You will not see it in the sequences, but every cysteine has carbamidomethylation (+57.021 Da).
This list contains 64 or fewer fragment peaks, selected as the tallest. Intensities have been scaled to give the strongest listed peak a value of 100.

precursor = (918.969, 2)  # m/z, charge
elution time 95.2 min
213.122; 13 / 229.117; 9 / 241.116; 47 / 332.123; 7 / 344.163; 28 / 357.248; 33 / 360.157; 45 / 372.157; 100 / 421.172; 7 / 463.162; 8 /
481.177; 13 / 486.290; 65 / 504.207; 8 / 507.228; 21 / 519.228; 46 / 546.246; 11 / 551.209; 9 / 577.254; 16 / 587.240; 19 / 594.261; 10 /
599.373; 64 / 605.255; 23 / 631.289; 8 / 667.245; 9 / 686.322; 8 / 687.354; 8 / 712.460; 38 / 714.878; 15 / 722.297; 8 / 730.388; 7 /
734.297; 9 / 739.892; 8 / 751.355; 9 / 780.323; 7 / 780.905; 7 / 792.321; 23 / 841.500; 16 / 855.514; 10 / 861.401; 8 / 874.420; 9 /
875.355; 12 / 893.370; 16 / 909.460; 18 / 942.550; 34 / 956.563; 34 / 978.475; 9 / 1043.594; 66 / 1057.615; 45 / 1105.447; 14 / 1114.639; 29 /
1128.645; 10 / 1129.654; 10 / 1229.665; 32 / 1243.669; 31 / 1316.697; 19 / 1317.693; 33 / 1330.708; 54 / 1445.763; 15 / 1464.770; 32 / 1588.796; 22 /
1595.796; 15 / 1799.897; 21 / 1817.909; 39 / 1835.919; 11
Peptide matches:
1) DLMFSDSITDLIELPK	firm
Mods: none | Intensity explained: 29% | Backbone bonds with an ion: 9 of 15 | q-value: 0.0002 | Residues the ladder does not order: D1-L2, S7-D10, L14-K16
Peaks accounted for:
mz,ion
486.290,y4+
599.373,y5+
1330.708,y12+
360.157,b3+
712.460,y6+
357.248,y3+
1243.669,y11+
507.228,b4+
481.177,internal MFSD
1129.654,y10+ M+1
1128.645,y10+
594.261,b5+
229.117,b2+
730.388,y13-H2O++

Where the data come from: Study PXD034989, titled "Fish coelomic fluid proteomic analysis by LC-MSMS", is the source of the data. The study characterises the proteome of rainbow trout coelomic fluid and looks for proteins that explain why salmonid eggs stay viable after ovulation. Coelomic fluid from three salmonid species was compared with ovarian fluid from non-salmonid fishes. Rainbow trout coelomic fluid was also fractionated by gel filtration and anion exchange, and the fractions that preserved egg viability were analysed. Digested with trypsin. Instrument used: timsTOF Pro.